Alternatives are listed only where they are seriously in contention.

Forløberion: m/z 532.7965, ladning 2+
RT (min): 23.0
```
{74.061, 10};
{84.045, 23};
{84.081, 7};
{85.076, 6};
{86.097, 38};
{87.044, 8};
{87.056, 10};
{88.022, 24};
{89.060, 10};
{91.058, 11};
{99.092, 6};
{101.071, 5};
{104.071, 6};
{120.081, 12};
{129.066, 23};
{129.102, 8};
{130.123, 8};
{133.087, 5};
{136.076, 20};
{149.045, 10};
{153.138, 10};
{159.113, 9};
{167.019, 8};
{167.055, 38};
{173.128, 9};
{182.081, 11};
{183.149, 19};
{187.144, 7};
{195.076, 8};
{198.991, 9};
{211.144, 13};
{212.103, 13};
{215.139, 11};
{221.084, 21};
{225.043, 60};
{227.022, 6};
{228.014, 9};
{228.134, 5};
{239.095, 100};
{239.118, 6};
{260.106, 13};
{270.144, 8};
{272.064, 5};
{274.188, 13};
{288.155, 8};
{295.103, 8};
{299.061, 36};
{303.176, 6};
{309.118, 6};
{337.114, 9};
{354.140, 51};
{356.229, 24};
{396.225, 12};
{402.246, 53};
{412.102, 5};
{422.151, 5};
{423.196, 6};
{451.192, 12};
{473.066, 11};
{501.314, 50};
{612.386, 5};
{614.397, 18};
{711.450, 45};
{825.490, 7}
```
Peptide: (pyro)-QQNPLVQRV
How sure: 0.99
Close rivals: none found
Modified residues: cyclisation to pyroglutamate on the N-terminus
Calculated monoisotopic mass: 1063.5774 Da
Error: +0.9 ppm
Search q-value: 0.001
Species: Homo sapiens
Measured neutral mass: 1063.578 Da
Residues whose order the peaks leave open: Q1-Q2, R8-V9
Explained peaks:
```
{74.061, 10} = ?;
{84.045, 23} = a1;
{84.081, 7} = ?;
{85.076, 6} = ?;
{86.097, 38} = L/I immonium;
{87.044, 8} = ?;
{87.056, 10} = N immonium;
{88.022, 24} = ?;
{89.060, 10} = ?;
{91.058, 11} = ?;
{99.092, 6} = ?;
{101.071, 5} = Q immonium;
{104.071, 6} = ?;
{120.081, 12} = ?;
{129.066, 23} = ?;
{129.102, 8} = ?;
{130.123, 8} = ?;
{133.087, 5} = ?;
{136.076, 20} = ?;
{149.045, 10} = ?;
{153.138, 10} = ?;
{159.113, 9} = ?;
{167.019, 8} = ?;
{167.055, 38} = ?;
{173.128, 9} = ?;
{182.081, 11} = ?;
{183.149, 19} = ?;
{187.144, 7} = ?;
{195.076, 8} = ?;
{198.991, 9} = ?;
{211.144, 13} = ?;
{212.103, 13} = a2;
{215.139, 11} = ?;
{221.084, 21} = ?;
{225.043, 60} = ?;
{227.022, 6} = ?;
{228.014, 9} = ?;
{228.134, 5} = ?;
{239.095, 100} = ?;
{239.118, 6} = ?;
{260.106, 13} = ?;
{270.144, 8} = ?;
{272.064, 5} = ?;
{274.188, 13} = y2;
{288.155, 8} = ?;
{295.103, 8} = ?;
{299.061, 36} = ?;
{303.176, 6} = ?;
{309.118, 6} = ?;
{337.114, 9} = b3-NH3;
{354.140, 51} = b3;
{356.229, 24} = y6²⁺;
{396.225, 12} = ?;
{402.246, 53} = y3;
{412.102, 5} = ?;
{422.151, 5} = ?;
{423.196, 6} = a4;
{451.192, 12} = b4;
{473.066, 11} = ?;
{501.314, 50} = y4;
{612.386, 5} = ?;
{614.397, 18} = y5;
{711.450, 45} = y6;
{825.490, 7} = y7
```

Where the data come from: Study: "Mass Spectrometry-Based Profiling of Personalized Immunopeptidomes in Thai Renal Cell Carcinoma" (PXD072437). Sample source (organism): Homo sapiens. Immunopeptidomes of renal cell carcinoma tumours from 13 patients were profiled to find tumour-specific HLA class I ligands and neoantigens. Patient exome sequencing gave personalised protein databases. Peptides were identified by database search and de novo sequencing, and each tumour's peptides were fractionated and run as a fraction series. Recorded for this sample: material: kidney tumour tissue; clinical group: renal cell carcinoma; extract: HLA class I immunopeptides (W6/32 immunoprecipitation); fraction: 2. The peptides under study were measured in the absence of a protease digestion step. MS instrument: Q Exactive HF.